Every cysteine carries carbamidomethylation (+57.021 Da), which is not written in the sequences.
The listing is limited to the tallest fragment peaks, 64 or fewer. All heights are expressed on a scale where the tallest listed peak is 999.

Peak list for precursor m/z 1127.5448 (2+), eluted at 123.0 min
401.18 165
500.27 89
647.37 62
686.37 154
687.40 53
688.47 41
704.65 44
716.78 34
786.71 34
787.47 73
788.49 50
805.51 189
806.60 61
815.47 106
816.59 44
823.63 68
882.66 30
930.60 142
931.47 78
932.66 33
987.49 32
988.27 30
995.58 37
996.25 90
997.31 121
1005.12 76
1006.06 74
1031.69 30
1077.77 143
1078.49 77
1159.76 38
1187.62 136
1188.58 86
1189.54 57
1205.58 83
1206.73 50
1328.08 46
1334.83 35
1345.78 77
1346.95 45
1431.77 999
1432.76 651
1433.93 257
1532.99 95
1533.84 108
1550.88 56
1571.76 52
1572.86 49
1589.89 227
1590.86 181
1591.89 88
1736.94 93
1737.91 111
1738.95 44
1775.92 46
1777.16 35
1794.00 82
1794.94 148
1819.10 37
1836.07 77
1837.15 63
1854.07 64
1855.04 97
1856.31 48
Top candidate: FVTLGFGTPEQFDEWVRPE [99%]
Molecular formula: C106H148N24O31 | Calculated mass: 2253.0742 Da | Explained intensity: 73% | Bond coverage: 12 of 18 | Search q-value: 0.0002 | Protein match: Fumarate hydratase, mitochondrial (fum1, O94552) | Protein positions: 494-512
Identified fragments: 401.18: y3 | 686.37: y5 | 815.47: y6 | 930.60: y7 | 1077.77: y8 | 1205.58: y9 | 1334.83: y10 | 1431.77: y11 | 1532.99: y12 | 1589.89: y13 | 1736.94: y14 | 1794.00: y15 | 823.63: b8 | 1854.07: b16 | 1187.62: y9-H2O | 1571.76: y13-H2O | 1775.92: y15-H2O | 647.37: b6-H2O | 704.65: b7-H2O | 805.51: b8-H2O | 1031.69: b10-H2O | 1159.76: b11-H2O | 1550.88: b14-H2O | 1737.91: b15-NH3 | 1836.07: b16-H2O | 500.27: y4 or b5-H2O | 687.40: y5 M+1 | 806.60: b8-H2O M+1 | 816.59: y6 M+1 | 931.47: y7 M+1 | 1188.58: y9-H2O M+1 | 1206.73: y9 M+1 | 1432.76: y11 M+1 | 1533.84: y12 M+1 | 1590.86: y13 M+1 | 1738.95: b15-NH3 M+1 | 1837.15: b16-H2O M+1

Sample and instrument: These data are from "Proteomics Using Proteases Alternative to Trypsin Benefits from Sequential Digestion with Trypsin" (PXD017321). Source species: Schizosaccharomyces pombe OY26. Sample conditions: strain: oy26; material: whole cell lysate; extract: in-gel digest with GluC. Protease for the digest: Glu-C. Peptides were fragmented with CID and the spectra were recorded on LTQ Orbitrap Elite. Fragment m/z values are accurate only to about 0.5.